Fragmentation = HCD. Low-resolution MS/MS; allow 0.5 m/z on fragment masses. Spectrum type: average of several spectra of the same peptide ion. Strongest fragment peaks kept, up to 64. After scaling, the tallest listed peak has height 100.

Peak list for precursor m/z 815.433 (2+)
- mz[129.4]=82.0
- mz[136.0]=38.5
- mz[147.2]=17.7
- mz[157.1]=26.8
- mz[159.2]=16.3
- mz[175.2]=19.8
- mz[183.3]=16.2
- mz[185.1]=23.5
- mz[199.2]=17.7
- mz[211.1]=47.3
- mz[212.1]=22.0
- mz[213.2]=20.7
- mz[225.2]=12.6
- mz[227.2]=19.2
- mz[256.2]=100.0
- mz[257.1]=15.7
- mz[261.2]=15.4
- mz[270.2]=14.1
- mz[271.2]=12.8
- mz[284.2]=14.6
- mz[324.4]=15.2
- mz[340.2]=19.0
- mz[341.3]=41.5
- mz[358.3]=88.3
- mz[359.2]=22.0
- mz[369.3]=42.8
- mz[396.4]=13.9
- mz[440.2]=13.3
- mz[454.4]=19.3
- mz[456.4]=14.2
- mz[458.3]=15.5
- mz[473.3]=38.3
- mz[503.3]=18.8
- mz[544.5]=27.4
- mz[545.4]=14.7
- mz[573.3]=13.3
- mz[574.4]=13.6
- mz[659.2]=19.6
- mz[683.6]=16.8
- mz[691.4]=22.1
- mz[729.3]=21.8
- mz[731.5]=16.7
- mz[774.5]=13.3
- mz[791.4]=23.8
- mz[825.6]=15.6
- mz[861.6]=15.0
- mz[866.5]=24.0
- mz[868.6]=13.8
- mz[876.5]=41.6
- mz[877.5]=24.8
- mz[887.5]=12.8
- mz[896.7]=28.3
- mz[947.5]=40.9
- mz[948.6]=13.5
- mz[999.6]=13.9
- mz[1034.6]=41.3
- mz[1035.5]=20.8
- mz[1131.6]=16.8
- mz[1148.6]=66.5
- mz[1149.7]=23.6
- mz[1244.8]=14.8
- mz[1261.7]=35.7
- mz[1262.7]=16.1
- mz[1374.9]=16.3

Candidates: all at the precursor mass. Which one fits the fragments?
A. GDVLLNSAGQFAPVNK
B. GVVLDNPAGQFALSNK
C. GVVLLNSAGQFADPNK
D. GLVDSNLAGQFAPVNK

(C)

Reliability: firm, 99%
Identified fragments:
| m/z | ion |
|---|---|
| 256.2 | b3 |
| 358.3 | y3 |
| 1148.6 | y11 |
| 369.3 | b4 |
| 876.5 | y8 |
| 341.3 | y3-NH3 or a4 |
| 1034.6 | y10 |
| 947.5 | y9 |
| 473.3 | y4 |
| 1261.7 | y12 |
| 544.5 | y5 |
| 157.1 | b2 |
| 877.5 | y8+i |
| 1149.7 | y11+i |
| 691.4 | y6 |
| 359.2 | y3+i |
| 1035.5 | y10+i |
| 454.4 | a5 |
| 340.2 | y3-H2O |
| 147.2 | y1 |
| 683.6 | b7 |
| 1374.9 | y13 |
| 1262.7 | y12+i |
| 261.2 | y2 |
| 456.4 | y4-NH3 |
| 948.6 | y9+i |